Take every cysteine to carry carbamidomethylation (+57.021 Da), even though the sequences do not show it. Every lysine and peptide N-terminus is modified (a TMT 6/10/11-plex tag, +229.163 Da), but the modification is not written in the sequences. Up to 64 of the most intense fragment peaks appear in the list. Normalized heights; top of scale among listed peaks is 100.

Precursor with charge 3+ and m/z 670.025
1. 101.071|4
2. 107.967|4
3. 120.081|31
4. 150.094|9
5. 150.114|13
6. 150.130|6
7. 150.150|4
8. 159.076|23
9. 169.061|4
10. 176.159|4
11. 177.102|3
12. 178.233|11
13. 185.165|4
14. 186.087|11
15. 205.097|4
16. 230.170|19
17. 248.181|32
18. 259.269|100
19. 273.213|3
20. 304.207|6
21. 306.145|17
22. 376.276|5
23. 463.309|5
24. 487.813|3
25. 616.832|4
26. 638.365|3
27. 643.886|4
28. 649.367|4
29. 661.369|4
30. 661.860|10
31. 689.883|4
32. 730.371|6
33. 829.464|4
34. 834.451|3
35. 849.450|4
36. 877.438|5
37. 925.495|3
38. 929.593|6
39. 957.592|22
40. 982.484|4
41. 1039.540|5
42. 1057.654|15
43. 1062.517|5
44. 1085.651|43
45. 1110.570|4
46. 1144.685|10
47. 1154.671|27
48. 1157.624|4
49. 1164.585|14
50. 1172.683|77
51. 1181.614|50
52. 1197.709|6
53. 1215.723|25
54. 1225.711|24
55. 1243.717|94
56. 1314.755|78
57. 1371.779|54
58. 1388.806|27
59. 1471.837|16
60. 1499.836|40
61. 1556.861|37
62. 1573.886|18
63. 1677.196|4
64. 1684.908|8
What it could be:
1) KQNQQSAAGQGQFGT, high, 98%
Modifications: only the fixed ones
Formula: C79[13C]8H140N24[15N]2O28
Explained intensity: 63%
Bond coverage: 9 of 14
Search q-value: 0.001
Observed mass: 2007.053 Da
Specificity: one end was not made by the enzyme
Stretches of unproven order: K1-Q4, F13-T15
Peak annotations:
1. 101.071|4 "imm Q"
2. 107.967|4 "?"
3. 120.081|31 "imm F"
4. 150.094|9 "?"
5. 150.114|13 "?"
6. 150.130|6 "?"
7. 150.150|4 "?"
8. 159.076|23 "y2-H2O"
9. 169.061|4 "?"
10. 176.159|4 "?"
11. 177.102|3 "FG-CO internal"
12. 178.233|11 "?"
13. 185.165|4 "?"
14. 186.087|11 "GQ internal"
15. 205.097|4 "FG internal"
16. 230.170|19 "whole tag"
17. 248.181|32 "?"
18. 259.269|100 "?"
19. 273.213|3 "?"
20. 304.207|6 "?"
21. 306.145|17 "y3-H2O"
22. 376.276|5 "?"
23. 463.309|5 "?"
24. 487.813|3 "?"
25. 616.832|4 "?"
26. 638.365|3 "?"
27. 643.886|4 "?"
28. 649.367|4 "b8-NH3++"
29. 661.369|4 "?"
30. 661.860|10 "?"
31. 689.883|4 "?"
32. 730.371|6 "?"
33. 829.464|4 "?"
34. 834.451|3 "b12-NH3++"
35. 849.450|4 "?"
36. 877.438|5 "?"
37. 925.495|3 "?"
38. 929.593|6 "a4"
39. 957.592|22 "b4"
40. 982.484|4 "?"
41. 1039.540|5 "?"
42. 1057.654|15 "a5"
43. 1062.517|5 "?"
44. 1085.651|43 "b5"
45. 1110.570|4 "?"
46. 1144.685|10 "a6"
47. 1154.671|27 "b6-H2O"
48. 1157.624|4 "?"
49. 1164.585|14 "?"
50. 1172.683|77 "b6"
51. 1181.614|50 "?"
52. 1197.709|6 "?"
53. 1215.723|25 "a7"
54. 1225.711|24 "b7-H2O"
55. 1243.717|94 "b7"
56. 1314.755|78 "b8"
57. 1371.779|54 "b9"
58. 1388.806|27 "?"
59. 1471.837|16 "a10"
60. 1499.836|40 "b10"
61. 1556.861|37 "b11"
62. 1573.886|18 "?"
63. 1677.196|4 "?"
64. 1684.908|8 "b12"

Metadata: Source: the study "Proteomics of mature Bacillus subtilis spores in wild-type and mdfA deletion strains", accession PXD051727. Derived from Bacillus subtilis PY79. Sample conditions: strain: PY79; material: mature spores; extract: high pH reversed-phase peptide fraction; fraction: 7. Enzyme used for proteolysis: trypsin. The instrument used was Orbitrap Fusion.